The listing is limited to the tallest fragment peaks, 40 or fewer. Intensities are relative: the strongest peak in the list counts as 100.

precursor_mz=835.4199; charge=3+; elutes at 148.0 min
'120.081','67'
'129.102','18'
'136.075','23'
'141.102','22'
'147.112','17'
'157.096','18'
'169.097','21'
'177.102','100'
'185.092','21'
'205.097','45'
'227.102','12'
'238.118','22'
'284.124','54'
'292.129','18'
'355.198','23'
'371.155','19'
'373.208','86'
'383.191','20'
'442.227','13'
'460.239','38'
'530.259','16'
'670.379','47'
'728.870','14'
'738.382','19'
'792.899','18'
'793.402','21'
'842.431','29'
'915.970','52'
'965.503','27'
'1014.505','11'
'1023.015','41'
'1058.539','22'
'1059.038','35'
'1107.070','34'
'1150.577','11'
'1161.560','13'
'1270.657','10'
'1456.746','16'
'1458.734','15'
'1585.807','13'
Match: GFSPADVFVQWMQRGQPLSPEK (99%)
Formula: C114H170N30O32S
Error: +2.4 ppm
Bonds covered: 13 of 21
Protein's organism: Homo sapiens
Neutral mass: 2503.238 Da
Residues the ladder does not order: G1-F2, A5-D6, M12-Q16, P17-L18, P20-E21
Ions assigned:
'120.081','67' (imm F)
'129.102','18' (y1-18)
'136.075','23' (?)
'141.102','22' (internal-PA-28)
'147.112','17' (y1)
'157.096','18' (internal-SP-28)
'169.097','21' (internal-PA)
'177.102','100' (a2)
'185.092','21' (internal-SP)
'205.097','45' (b2)
'227.102','12' (internal-PE)
'238.118','22' (?)
'284.124','54' (internal-PAD)
'292.129','18' (b3)
'355.198','23' (y3-18)
'371.155','19' (internal-SPAD)
'373.208','86' (y3)
'383.191','20' (internal-PADV)
'442.227','13' (y4-18)
'460.239','38' (y4)
'530.259','16' (internal-PADVF)
'670.379','47' (y6)
'728.870','14' (y12^2)
'738.382','19' (y19^3)
'792.899','18' (y13^2)
'793.402','21' (y13^2 M+1)
'842.431','29' (y14^2)
'915.970','52' (y15^2)
'965.503','27' (y16^2)
'1014.505','11' (b18-17^2)
'1023.015','41' (b18^2)
'1058.539','22' (y18^2)
'1059.038','35' (y18^2 M+1)
'1107.070','34' (y19^2)
'1150.577','11' (y20^2)
'1161.560','13' (?)
'1270.657','10' (y11)
'1456.746','16' (y12)
'1458.734','15' (?)
'1585.807','13' (?)

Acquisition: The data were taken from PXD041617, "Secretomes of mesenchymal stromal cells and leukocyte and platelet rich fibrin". The biological source of the sample is Homo sapiens. Conditions of this sample: material: L-PRF conditioned medium; extract: conditioned medium, 3 kDa ultrafiltration. Proteins were proteolysed with trypsin. Fragmentation by HCD; spectra measured on LTQ Orbitrap Elite.